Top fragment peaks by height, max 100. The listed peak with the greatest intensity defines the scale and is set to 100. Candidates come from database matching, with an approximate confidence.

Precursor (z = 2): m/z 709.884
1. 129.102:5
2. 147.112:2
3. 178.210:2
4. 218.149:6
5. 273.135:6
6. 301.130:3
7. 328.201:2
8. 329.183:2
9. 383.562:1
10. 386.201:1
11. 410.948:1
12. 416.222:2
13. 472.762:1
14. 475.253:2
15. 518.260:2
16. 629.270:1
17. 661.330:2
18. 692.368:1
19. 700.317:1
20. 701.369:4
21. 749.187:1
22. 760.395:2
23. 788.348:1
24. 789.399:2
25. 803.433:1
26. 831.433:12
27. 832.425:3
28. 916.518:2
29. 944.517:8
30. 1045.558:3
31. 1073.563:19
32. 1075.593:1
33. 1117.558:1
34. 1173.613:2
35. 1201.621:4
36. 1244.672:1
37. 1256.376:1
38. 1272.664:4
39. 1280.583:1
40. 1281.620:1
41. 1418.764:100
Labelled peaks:
* 147.112 = y1
* 218.149 = y2
* 475.253 = y4
* 416.222 = b4
* 661.330 = b7
* 760.395 = b8
* 831.433 = b9
* 944.517 = b10
* 472.762 = b10(2+)
* 1073.563 = b11
* 1201.621 = b12
* 1272.664 = b13
* 129.102 = y1-18
* 328.201 = y3-18
* 329.183 = y3-17
* 803.433 = a9
* 916.518 = a10
* 701.369 = prec-17(2+)
* 1418.764 = prec
Suggested sequence: RSTAASSVALEQAK, 0.99
Modified residues: none | Share of listed intensity explained: 82% | Cleavages seen: 8 of 13 | Source protein: Vacuolar protein sorting-associated protein 13 (LOC113507727, A0A7E5X254) | Location: 1577-1590 | Neutral mass: 1417.753 Da | Order not fixed by the main ion series: R1-A4, A5-S7

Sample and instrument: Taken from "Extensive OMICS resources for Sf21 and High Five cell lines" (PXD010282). Species listed for the study: Spodoptera frugiperda and Trichoplusia ni. Enzymatic digestion was performed using trypsin. The peak lists were processed by MaxQuant, which moves fragments of known charge to their 1+ m/z.